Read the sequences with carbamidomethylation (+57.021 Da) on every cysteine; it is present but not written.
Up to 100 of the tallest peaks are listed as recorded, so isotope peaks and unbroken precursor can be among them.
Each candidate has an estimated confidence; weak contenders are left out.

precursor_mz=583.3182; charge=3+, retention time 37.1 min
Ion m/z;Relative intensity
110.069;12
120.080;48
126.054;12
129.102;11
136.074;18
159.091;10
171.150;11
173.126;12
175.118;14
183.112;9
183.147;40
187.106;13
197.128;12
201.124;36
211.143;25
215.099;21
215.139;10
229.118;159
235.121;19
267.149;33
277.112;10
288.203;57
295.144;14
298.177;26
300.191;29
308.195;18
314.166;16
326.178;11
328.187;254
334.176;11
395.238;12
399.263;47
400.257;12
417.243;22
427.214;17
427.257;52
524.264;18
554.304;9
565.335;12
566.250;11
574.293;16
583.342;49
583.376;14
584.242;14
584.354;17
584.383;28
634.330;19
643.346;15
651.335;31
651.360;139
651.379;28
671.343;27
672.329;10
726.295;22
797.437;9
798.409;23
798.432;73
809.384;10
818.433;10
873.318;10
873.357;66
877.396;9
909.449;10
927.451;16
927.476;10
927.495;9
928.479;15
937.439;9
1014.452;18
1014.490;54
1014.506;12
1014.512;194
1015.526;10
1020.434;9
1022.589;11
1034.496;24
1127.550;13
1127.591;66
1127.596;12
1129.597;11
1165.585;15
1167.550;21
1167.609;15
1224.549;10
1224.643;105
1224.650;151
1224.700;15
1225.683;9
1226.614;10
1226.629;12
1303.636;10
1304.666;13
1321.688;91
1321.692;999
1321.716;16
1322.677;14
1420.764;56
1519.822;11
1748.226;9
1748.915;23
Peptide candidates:
1. IDVVPPISEFPHELR, probability 99%
Elemental formula: C81H126N20O23
Precursor mass error: +1.3 ppm
Intensity explained: 36%
Cleavages seen: 13 of 14
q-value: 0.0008
Neutral mass: 1746.933 Da
Stretches of unproven order: I1-D2
Marked peaks: 175.118 y(1), 288.203 y(2), 417.243 y(3), 554.304 y(4), 651.360 y(5), 326.178 y(5)^2, 798.432 y(6), 927.451 y(7), 1014.506 y(8), 1127.591 y(9), 1224.643 y(10), 1321.688 y(11), 1420.764 y(12), 1519.822 y(13), 229.118 b(2), 328.187 b(3), 427.257 b(4), 634.330 y(5)-17, 909.449 y(7)-18, 1304.666 y(11)-17, 201.124 a(2), 300.191 a(3), 399.263 a(4), 298.177 int(PIS), 308.195 int(PPI), 671.343 int(PPISEF), 110.069 imm H, 120.080 imm F

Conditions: The biological material was derived from Schistosoma haematobium. Experimental condition: strain: Egyptian strain. The proteins had been digested by trypsin. Acquisition instrument: TripleTOF 5600.